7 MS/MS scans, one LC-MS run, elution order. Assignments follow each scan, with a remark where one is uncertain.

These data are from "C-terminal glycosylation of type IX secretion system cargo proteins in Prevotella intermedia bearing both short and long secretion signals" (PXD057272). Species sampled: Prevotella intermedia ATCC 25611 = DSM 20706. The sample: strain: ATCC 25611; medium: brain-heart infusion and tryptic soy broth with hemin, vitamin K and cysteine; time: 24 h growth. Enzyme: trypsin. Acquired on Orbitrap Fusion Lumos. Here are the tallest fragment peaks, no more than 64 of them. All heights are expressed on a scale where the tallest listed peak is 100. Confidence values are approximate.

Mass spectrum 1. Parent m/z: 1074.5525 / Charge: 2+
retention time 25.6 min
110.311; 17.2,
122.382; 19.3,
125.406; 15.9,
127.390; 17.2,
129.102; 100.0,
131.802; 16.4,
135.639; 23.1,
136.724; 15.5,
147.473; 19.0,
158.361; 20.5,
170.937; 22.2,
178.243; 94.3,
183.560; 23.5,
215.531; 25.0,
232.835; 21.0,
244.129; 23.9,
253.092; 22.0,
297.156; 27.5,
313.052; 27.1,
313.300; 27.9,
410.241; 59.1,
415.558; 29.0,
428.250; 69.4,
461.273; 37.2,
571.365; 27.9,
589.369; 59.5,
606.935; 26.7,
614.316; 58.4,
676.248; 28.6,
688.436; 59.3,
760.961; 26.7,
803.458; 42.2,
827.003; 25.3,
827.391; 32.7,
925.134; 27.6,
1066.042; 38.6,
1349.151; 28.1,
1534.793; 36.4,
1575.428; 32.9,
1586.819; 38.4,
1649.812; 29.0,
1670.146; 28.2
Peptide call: ADKLAN[Deamidated]GSNQM[Oxidation]VVDVKGTGVK
ID confidence: very likely
Modifications: deamidation on N6 and oxidation on M11 | Formula: C89H154N26O33S | Monoisotopic mass: 2147.0892 Da
Peaks accounted for:
461.27: y5+
589.37: y6+
688.44: y7+
803.46: y8+
1534.79: y15+
1649.81: y16+
428.25: b4+
614.32: b6+
129.10: y1-H2O+
297.16: b3-H2O+
410.24: b4-H2O+
1066.04: p-NH3++

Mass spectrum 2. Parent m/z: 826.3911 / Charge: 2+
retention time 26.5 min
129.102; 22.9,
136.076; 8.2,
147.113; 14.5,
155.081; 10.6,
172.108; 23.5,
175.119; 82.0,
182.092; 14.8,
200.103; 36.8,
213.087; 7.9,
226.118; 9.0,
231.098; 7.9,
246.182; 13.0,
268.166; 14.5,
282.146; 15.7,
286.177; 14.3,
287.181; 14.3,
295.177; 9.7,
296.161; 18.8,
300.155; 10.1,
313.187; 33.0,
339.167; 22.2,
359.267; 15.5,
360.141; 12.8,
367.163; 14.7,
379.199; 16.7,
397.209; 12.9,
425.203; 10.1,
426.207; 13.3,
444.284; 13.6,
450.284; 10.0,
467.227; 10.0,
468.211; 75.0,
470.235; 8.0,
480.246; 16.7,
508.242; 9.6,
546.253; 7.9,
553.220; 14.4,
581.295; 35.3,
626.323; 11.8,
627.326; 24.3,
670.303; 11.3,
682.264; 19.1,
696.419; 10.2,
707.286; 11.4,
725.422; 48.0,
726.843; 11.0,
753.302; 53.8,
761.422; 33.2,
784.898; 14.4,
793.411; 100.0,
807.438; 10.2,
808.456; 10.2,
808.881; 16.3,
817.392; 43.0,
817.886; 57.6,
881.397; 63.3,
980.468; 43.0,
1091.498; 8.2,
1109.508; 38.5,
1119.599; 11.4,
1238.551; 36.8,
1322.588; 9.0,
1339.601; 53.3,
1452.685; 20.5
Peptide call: QALTEEVKAEC[Carbamidomethyl]W[Dioxidation]R
ID confidence: very likely
Modifications: carbamidomethylation on C11 and dioxidation on W12 | Formula: C69H110N20O25S | Monoisotopic mass: 1650.7672 Da | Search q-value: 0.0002
Peaks accounted for:
175.12: y1+
553.22: y3+
682.26: y4+
753.30: y5+
881.40: y6+
980.47: y7+
1109.51: y8+
1238.55: y9+
1339.60: y10+
670.30: y10++
1452.69: y11+
726.84: y11++
200.10: b2+
313.19: b3+
1091.50: y8-H2O+
546.25: y8-H2O++
182.09: b2-H2O+
295.18: b3-H2O+
296.16: b3-NH3+
397.21: b4-NH3+
172.11: a2+
817.39: p-H2O++
817.89: p-NH3++
213.09: int. TE-H2O
231.10: int. TE
268.17: int. ALT-H2O
286.18: int. ALT
360.14: int. TEE

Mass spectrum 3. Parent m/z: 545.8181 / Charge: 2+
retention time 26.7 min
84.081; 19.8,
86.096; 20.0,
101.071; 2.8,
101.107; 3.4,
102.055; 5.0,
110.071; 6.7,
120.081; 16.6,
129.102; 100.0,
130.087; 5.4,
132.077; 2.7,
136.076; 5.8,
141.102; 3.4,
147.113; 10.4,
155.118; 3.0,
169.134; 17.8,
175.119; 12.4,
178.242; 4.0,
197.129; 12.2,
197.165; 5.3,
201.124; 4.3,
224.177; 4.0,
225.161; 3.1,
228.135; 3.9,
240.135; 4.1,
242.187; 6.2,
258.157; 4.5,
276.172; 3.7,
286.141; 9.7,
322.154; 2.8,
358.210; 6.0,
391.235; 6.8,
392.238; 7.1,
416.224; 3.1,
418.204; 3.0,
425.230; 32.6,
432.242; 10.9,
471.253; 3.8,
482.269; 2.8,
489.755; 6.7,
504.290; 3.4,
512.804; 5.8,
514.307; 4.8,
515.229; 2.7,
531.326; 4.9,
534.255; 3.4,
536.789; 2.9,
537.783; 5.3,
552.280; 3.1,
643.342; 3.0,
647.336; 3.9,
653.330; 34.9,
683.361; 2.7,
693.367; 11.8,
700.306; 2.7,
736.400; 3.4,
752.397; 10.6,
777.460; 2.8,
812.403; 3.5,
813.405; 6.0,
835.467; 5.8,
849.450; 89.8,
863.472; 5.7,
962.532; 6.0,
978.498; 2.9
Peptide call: KLPVTTM[Dioxidation]LR
ID confidence: very likely
Modifications: dioxidation on M7 | Formula: C47H87N13O14S | Monoisotopic mass: 1089.6216 Da | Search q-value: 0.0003 | From protein: DNA-directed RNA polymerase (rpoB, K4LMZ7)
Peaks accounted for:
175.12: y1+
552.28: y4+
653.33: y5+
752.40: y6+
849.45: y7+
425.23: y7++
962.53: y8+
242.19: b2+
416.22: y7-H2O++
224.18: b2-H2O+
225.16: b2-NH3+
101.11: a1+
84.08: imm. K-NH3
86.10: imm. L/I

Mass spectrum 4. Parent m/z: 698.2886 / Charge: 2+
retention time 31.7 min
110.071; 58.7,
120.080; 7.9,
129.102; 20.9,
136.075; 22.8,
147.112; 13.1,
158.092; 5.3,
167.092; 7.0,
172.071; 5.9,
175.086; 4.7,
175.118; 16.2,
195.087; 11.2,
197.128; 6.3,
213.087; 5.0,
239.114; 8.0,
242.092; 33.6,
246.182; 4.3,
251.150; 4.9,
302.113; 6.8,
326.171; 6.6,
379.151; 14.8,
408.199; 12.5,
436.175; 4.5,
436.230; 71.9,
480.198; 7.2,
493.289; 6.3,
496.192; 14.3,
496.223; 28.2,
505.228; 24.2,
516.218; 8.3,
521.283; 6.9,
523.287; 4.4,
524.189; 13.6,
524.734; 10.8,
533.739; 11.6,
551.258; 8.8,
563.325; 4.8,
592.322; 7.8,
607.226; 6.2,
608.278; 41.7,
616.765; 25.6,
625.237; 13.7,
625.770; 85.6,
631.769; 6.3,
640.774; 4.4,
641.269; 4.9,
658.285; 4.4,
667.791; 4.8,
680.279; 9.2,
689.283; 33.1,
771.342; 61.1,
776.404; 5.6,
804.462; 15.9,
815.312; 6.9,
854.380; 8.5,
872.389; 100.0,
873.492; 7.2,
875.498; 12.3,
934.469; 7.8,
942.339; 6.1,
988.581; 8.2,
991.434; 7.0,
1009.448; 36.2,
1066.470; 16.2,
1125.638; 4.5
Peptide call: [Formyl]-DWGHTYGDGFGR
ID confidence: likely
Peaks accounted for:
175.12: y1+
436.23: y4+
551.26: y5+
608.28: y6+
771.34: y7+
872.39: y8+
1009.45: y9+
505.23: y9++
1066.47: y10+
533.74: y10++
524.19: b4+
625.24: b5+
158.09: y1-NH3+
854.38: y8-H2O+
991.43: y9-H2O+
496.22: y9-H2O++
524.73: y10-H2O++
607.23: b5-H2O+
942.34: b8-H2O+
302.11: a2+
496.19: a4+
689.28: p-H2O++
167.09: int. GH-CO
195.09: int. GH
239.11: int. HT
110.07: imm. H
120.08: imm. F
136.08: imm. Y

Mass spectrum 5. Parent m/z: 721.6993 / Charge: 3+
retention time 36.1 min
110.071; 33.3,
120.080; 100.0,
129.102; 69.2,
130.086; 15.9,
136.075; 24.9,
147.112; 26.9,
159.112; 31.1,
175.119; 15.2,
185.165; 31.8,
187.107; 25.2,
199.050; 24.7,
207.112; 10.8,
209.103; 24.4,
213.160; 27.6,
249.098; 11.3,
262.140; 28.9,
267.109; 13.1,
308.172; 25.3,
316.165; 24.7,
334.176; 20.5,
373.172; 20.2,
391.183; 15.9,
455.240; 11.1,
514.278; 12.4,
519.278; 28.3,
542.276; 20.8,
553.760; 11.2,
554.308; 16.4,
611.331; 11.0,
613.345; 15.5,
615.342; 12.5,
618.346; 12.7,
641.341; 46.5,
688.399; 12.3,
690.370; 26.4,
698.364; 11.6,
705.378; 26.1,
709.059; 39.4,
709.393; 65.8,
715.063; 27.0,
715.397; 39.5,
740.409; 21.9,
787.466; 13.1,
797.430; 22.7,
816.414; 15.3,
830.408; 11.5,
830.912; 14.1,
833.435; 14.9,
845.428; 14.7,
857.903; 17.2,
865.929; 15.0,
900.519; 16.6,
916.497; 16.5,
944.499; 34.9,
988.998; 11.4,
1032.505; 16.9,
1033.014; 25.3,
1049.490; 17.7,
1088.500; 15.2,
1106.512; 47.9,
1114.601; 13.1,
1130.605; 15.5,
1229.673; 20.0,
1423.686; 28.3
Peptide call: VSFVAHVGFLGWQSEKEDK
ID confidence: likely
Peaks accounted for:
147.11: y1+
262.14: y2+
391.18: y3+
519.28: y4+
1049.49: y8+
1106.51: y9+
553.76: y9++
1423.69: y12+
830.41: y14++
865.93: y15++
989.00: y17++
1032.51: y18++
187.11: b2+
334.18: b3+
641.34: b6+
740.41: b7+
797.43: b8+
944.50: b9+
1114.60: b11+
129.10: y1-H2O+
130.09: y1-NH3+
373.17: y3-H2O+
1088.50: y9-H2O+
316.17: b3-H2O+
159.11: a2+
613.35: a6+
209.10: int. AH
308.17: int. VAH
455.24: int. FVAH
110.07: imm. H
120.08: imm. F
830.91: y14++ iso1
1033.01: y18++ iso1

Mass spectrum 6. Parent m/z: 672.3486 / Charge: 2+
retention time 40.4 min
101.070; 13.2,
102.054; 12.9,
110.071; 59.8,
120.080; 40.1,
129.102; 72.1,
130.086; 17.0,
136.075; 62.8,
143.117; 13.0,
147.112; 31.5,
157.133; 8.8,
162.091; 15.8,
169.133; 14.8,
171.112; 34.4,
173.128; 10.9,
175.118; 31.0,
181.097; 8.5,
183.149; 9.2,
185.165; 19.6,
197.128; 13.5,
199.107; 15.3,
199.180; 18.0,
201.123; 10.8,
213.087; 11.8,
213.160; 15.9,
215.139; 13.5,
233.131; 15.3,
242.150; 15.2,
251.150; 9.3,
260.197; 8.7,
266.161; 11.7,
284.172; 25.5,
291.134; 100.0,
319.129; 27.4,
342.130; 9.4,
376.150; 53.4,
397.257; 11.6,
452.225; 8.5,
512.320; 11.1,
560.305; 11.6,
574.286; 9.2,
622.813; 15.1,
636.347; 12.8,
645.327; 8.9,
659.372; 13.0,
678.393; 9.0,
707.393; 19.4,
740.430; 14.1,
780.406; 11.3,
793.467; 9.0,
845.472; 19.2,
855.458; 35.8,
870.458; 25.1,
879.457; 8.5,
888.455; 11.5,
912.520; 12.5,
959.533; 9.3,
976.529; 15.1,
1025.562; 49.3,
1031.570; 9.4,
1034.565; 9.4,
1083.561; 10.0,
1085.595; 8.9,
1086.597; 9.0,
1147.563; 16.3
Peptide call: [Delta:H(2)C(2)]-EYGIDTIEIHK
ID confidence: very likely
Modifications: an acetaldehyde adduct on the N-terminus | Monoisotopic mass: 1342.6769 Da | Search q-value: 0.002 | From protein: Adenine phosphoribosyltransferase (apt, A0A0S3UK52)
Peaks accounted for:
147.11: y1+
284.17: y2+
397.26: y3+
740.43: y6+
855.46: y7+
1025.56: y9+
319.13: b2+
376.15: b3+
129.10: y1-H2O+
130.09: y1-NH3+
266.16: y2-H2O+
291.13: a2+
102.05: imm. E
110.07: imm. H
136.08: imm. Y

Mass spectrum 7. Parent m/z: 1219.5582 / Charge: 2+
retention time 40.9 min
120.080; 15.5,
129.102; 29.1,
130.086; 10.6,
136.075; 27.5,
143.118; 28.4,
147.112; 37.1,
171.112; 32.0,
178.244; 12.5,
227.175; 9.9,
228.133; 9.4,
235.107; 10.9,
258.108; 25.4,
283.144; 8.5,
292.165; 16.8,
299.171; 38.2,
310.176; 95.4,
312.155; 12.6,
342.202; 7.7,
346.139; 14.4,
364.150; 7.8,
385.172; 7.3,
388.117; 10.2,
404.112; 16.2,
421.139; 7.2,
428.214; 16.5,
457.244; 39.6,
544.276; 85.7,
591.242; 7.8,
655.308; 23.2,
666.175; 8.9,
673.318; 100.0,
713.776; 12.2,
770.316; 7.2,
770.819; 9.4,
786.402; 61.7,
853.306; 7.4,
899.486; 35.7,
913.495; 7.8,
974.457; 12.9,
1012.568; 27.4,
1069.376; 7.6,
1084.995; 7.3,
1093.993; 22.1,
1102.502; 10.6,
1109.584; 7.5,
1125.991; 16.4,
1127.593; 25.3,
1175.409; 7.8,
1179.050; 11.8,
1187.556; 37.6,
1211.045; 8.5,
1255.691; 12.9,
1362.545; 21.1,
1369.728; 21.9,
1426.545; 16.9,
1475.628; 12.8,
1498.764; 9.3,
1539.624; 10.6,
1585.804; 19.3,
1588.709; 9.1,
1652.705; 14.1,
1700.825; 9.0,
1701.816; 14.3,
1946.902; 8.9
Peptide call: AVQEM[Oxidation]M[Dioxidation]DSENKDLLIESFYK
ID confidence: very likely
Modifications: oxidation on M5 and dioxidation on M6 | Formula: C104H164N24O39S2 | Monoisotopic mass: 2437.1029 Da | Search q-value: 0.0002
Peaks accounted for:
147.11: y1+
310.18: y2+
457.24: y3+
544.28: y4+
673.32: y5+
786.40: y6+
899.49: y7+
1012.57: y8+
1127.59: y9+
1255.69: y10+
1369.73: y11+
1498.76: y12+
1585.80: y13+
1700.83: y14+
171.11: b2+
299.17: b3+
428.21: b4+
853.31: b7+
1069.38: b9+
1426.55: b12+
713.78: b12++
1539.62: b13+
770.32: b13++
1652.71: b14+
129.10: y1-H2O+
130.09: y1-NH3+
292.17: y2-H2O+
655.31: y5-H2O+
1109.58: y9-H2O+
1946.90: y16-CH4SO+
1125.99: y18-NH3++
1362.55: b12-CH4SO+
1475.63: b13-CH4SO+
1588.71: b14-CH4SO+
143.12: a2+
1187.56: p-CH4SO++
1211.05: p-NH3++
227.18: int. LL
228.13: int. VQ
235.11: int. SF
258.11: int. QE
342.20: int. DLL
346.14: int. ESF-H2O
364.15: int. ESF
120.08: imm. F
136.08: imm. Y
770.82: b13++ iso1
1701.82: y14+ iso1